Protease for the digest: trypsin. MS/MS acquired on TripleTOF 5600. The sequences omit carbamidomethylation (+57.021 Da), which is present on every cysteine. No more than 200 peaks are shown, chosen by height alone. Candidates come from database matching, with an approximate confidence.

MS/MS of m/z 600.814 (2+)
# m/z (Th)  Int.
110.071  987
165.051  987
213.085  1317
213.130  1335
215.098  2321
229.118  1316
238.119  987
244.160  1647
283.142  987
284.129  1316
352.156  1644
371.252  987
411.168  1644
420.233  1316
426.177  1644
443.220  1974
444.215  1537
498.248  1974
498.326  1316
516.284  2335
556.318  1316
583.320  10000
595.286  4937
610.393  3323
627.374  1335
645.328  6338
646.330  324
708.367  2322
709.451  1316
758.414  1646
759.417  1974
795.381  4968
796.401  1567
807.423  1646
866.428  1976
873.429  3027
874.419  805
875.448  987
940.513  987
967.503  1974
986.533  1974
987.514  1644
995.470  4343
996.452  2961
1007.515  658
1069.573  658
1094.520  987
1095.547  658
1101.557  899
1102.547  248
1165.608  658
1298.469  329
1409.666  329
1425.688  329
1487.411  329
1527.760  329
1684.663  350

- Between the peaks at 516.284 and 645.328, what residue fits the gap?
  The match is glutamate (E): gap 129.044, residue mass 129.043.

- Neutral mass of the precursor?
  The calculation (m/z − 1.00728) × 2 returns 1199.613 Da.

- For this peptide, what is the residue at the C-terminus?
  R (arginine).

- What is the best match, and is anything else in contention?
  {"VDIDIEGLGNR": "99%"}

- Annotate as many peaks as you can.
  * 516.284 = y(5)
* 645.328 = y(6)
* 758.414 = y(7)
* 873.429 = y(8)
* 986.533 = y(9)
* 1101.557 = y(10)
* 443.220 = b(4)
* 646.330 = y(6) 13C

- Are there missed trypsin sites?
  Missed cleavages: none.